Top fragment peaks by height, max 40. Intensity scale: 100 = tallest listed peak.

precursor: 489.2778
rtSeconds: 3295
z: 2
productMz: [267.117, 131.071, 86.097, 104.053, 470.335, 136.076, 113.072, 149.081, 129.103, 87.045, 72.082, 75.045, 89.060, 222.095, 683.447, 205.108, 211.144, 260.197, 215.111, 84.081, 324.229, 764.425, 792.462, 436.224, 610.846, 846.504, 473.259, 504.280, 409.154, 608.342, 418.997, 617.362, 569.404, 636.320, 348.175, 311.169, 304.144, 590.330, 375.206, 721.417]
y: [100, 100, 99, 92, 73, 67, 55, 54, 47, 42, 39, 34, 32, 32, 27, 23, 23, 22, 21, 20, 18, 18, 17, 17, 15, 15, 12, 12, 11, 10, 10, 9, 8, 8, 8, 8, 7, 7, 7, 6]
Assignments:
72.082	immonium V
84.081	immonium K-NH3
86.097	immonium L/I
104.053	immonium M
129.103	y1-H2O+
136.076	immonium Y
211.144	internal PL
260.197	y2+
267.117	a2+
311.169	internal NVP
324.229	internal PLI
409.154	b3+
470.335	y4+
569.404	y5+
683.447	y6+
846.504	y7+
Putative peptide: MYNVPLIK (99%)
Modified residues: none; Chemical formula: C46H76N10O11S; Monoisotopic mass: 976.5416 Da; Intensity explained: 54%; Neutral mass: 976.541 Da; Order not fixed by the main ion series: P5-L6, I7-K8

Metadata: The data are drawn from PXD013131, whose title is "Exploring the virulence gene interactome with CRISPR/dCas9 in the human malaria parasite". The material is from Plasmodium falciparum 3D7. Recorded for this sample: strain: 3D7. Proteolytic enzyme: trypsin. Spectra were acquired by HCD fragmentation; the instrument was Q Exactive HF-X.